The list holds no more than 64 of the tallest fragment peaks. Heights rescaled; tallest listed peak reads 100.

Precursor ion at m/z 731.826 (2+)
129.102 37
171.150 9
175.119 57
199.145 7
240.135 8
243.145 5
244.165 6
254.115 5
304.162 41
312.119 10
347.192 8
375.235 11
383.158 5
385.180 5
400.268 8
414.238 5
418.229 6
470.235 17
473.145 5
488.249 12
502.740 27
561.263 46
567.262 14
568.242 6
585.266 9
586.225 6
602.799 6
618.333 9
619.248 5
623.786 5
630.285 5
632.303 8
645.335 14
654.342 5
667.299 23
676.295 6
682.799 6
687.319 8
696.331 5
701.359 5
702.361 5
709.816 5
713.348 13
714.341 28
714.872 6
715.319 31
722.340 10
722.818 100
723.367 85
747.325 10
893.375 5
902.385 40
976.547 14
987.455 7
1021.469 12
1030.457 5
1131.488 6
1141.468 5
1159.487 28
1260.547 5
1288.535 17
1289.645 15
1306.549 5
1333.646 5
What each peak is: 175.119 y1, 304.162 y2, 561.263 y5, 676.295 y6, 747.325 y7, 502.740 y9^2, 567.262 y10^2, 667.299 y12^2, 902.385 b8, 1030.457 b10, 1159.487 b11, 1288.535 b12, 987.455 y9-NH3, 312.119 b3-H2O, 385.180 b7-H2O^2, 1141.468 b11-H2O, 1131.488 a11, 722.818 prec-H2O^2
Interpretation: EAEETRADGAEER
How sure: 0.99
Monoisotopic mass: 1461.6332 Da
Explained intensity: 47%
Bond coverage: 9 of 12
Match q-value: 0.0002
Source protein: ATP-dependent zinc metalloprotease FtsH (ftsH, B2UMY1)
Location: 770-782
Organism: Akkermansia muciniphila
Measured neutral mass: 1461.637 Da
Residues whose order the peaks leave open: A2-E3, T5-R6, G9-A10

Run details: The sample was prepared from Akkermansia muciniphila ATCC BAA-835. Conditions of this sample: strain: MucT (ATCC BAA-835); material: cells; medium: basal medium; treatment: vehicle control; time: 12 h. The peptides result from digestion with trypsin. Recorded with HCD fragmentation (instrument: Orbitrap Exploris 480).